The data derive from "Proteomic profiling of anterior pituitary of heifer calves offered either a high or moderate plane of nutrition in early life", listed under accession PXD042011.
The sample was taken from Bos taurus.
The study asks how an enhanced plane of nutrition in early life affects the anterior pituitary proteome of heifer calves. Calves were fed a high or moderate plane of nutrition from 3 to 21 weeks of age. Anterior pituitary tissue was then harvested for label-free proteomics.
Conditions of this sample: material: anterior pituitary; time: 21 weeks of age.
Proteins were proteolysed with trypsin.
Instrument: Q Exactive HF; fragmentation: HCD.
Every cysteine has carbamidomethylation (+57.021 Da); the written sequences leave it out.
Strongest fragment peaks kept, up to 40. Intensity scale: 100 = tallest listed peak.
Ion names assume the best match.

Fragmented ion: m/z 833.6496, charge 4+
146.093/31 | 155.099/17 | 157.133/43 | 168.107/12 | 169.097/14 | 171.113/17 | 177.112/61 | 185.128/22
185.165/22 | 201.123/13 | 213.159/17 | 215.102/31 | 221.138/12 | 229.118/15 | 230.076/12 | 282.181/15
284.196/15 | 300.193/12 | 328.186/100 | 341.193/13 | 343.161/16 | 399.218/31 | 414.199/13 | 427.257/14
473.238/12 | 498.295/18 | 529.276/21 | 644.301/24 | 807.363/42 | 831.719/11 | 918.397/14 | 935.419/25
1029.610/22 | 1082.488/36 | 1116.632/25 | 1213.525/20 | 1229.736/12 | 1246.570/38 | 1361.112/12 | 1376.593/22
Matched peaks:
  341.193 y3
  529.276 y5
  644.301 y6
  807.363 y7
  935.419 y8
  1082.488 y9
  1213.525 y10
  1376.593 y11
  1246.570 y20^2
  1361.112 y22^2
  215.102 b2
  328.186 b3
  427.257 b4
  498.295 b5
  918.397 y8-NH3
  300.193 a3
  157.133 internal AI-CO
  171.113 internal VA
  185.128 internal AI
  185.165 internal IV-CO
  201.123 internal DI-CO
  213.159 internal IV
  229.118 internal DI
  230.076 internal ND
  284.196 internal IVA
  343.161 internal IND
  414.199 internal AIND
  473.238 internal DPFI
Proposed sequence: VDIVAINDPFIDLHYMVYMFQYDSTHGK
Reliability: very strong, 99%
PTMs: none
Molecular formula: C154H223N35O44S2
Theoretical neutral mass: 3330.5730 Da
Mass error: -1.1 ppm
Explained intensity: 72%
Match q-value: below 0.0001
Neutral mass: 3330.569 Da
Residues the ladder does not order: V1-D2, N7-D8, P9-V17, S24-T25, H26-K28